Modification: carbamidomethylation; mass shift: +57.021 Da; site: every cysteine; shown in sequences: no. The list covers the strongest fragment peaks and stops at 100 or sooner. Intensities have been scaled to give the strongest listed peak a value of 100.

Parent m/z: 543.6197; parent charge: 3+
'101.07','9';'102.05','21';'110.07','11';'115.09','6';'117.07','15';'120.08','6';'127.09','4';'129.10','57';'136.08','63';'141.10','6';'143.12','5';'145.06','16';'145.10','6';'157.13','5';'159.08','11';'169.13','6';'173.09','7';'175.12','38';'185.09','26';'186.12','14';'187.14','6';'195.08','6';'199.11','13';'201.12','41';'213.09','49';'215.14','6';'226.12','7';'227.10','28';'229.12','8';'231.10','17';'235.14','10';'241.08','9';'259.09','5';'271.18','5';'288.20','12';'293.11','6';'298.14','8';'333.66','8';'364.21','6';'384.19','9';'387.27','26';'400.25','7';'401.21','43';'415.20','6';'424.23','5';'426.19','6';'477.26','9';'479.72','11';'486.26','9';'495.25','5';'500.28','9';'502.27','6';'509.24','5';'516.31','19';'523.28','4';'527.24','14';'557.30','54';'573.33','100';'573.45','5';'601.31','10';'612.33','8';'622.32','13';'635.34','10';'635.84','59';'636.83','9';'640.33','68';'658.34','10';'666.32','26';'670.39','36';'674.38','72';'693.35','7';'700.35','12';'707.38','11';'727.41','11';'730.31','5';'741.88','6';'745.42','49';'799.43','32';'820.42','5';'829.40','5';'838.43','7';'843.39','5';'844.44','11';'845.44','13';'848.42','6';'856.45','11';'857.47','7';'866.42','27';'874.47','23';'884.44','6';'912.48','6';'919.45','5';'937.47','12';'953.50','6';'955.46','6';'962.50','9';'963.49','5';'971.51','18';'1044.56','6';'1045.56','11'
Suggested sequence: EEGKTLPEATGEVIR (high, 99%)
Modified residues: none | Molecular formula: C69H117N19O26 | Explained intensity: 40% | Neutral mass: 1627.837 Da | Residues the ladder does not order: G3-L6
Peak labels:
- 102.05: a1
- 175.12: y1
- 231.10: a2
- 241.08: b2-18
- 259.09: b2
- 271.18: y2-17
- 288.20: y2
- 298.14: int(PEA)
- 364.21: y7-18(2+)
- 387.27: y3
- 400.25: int(GKTL)
- 426.19: b4-18
- 477.26: y9-18(2+)
- 486.26: y9(2+)
- 516.31: y4
- 527.24: b5-18
- 573.33: y5
- 640.33: b6-18
- 658.34: b6
- 674.38: y6
- 727.41: y7-18
- 741.88: y14-17(2+)
- 745.42: y7
- 856.45: y8-18
- 866.42: b8-18
- 874.47: y8
- 884.44: b8
- 937.47: b9-18
- 953.50: y9-18
- 955.46: b9
- 971.51: y9

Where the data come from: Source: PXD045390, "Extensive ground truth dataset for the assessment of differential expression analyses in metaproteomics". Protease: trypsin. MS instrument: Orbitrap Exploris 480 | fragmentation: HCD.